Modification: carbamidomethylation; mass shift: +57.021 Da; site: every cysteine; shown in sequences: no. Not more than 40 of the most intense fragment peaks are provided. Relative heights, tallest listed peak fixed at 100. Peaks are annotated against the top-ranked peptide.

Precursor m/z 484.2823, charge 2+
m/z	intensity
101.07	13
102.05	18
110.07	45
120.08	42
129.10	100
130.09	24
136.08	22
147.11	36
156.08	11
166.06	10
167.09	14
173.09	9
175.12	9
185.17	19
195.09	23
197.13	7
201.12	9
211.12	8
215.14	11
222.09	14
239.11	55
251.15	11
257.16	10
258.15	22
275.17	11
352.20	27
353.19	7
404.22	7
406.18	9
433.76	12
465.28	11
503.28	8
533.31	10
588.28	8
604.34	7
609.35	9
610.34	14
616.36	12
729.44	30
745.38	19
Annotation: {"y1 +K": 147.11, "y2 +Q": 275.17, "y3 +E": 404.22, "y4 +V": 503.28, "y5 +L": 616.36, "y6 +L": 729.44, "y7²⁺ +H": 433.76, "b2 +TH": 239.11, "b3 +L": 352.20, "b4 +L": 465.28, "y1-H2O": 129.10, "y1-NH3": 130.09, "y2-H2O": 257.16, "y2-NH3": 258.15, "a2": 211.12, "internal-HL": 251.15, "imm. Q": 101.07, "imm. E": 102.05, "imm. H": 110.07}
Suggested sequence: THLLVEQK
How sure: 0.99
Chemical formula: C43H74N12O13; Monoisotopic mass: 966.5498 Da; Matched intensity: 62%; Precursor neutral mass: 966.550 Da; Order not shown by the fragments: none

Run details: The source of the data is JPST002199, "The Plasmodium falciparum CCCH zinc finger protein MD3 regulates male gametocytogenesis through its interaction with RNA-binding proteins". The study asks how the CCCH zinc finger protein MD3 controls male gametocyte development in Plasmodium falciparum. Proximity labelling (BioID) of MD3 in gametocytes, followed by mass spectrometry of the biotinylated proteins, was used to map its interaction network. Conditions of this sample: organism: Plasmodium falciparum. Protease: trypsin. Ion dissociation was performed by HCD.